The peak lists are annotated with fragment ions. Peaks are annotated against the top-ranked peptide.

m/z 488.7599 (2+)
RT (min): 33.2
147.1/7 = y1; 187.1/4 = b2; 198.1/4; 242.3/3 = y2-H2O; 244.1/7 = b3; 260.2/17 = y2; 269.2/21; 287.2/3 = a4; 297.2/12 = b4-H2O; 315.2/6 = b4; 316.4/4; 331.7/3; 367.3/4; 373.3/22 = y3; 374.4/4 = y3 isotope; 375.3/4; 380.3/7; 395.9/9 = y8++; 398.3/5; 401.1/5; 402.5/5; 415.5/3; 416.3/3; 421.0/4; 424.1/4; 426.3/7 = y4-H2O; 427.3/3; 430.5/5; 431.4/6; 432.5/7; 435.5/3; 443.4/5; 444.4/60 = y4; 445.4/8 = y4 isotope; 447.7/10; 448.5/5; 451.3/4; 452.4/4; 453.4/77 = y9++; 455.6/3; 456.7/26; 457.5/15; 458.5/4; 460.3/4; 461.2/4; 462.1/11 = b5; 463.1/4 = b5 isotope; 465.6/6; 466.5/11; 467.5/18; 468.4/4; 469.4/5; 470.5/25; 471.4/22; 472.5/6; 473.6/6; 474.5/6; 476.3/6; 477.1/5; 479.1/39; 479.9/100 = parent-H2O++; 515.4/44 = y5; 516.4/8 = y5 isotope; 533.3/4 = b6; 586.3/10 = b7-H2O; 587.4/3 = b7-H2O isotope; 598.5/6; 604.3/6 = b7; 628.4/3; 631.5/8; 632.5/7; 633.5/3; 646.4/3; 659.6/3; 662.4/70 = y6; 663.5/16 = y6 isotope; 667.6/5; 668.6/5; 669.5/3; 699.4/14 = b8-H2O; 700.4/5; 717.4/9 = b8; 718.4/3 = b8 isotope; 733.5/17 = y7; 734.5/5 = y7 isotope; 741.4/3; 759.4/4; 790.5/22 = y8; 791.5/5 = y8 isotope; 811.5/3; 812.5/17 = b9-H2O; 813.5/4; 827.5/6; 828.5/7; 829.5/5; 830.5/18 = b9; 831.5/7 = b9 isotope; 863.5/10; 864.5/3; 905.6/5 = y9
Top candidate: AN[Deamidated]GAM[Oxidation]AALLK
Reliability: 0.99
Modifications: deamidation on N2 and oxidation on M5; Molecular formula: C41H73N11O14S; Precursor mass error: -0.7 ppm; Bonds covered: 9 of 9; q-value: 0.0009; Protein match: Formate--tetrahydrofolate ligase (fhs, Q189R2); Location: 241-250; Taxon: Clostridioides difficile

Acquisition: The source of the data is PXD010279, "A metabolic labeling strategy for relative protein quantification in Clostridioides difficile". The biological source of the sample is Clostridioides difficile 630. Recorded for this sample: strain: 630Δerm; material: cells; extract: cytosolic protein fraction; medium: brain heart infusion (BHI) complex medium; time: early stationary phase; internal standard: 15N-labelled cells grown on 15N-CDCM. Enzyme used for proteolysis: trypsin. Instrument used: LTQ Orbitrap Velos. Fragmentation used: CID. Low-resolution MS/MS; allow 0.5 m/z on fragment masses.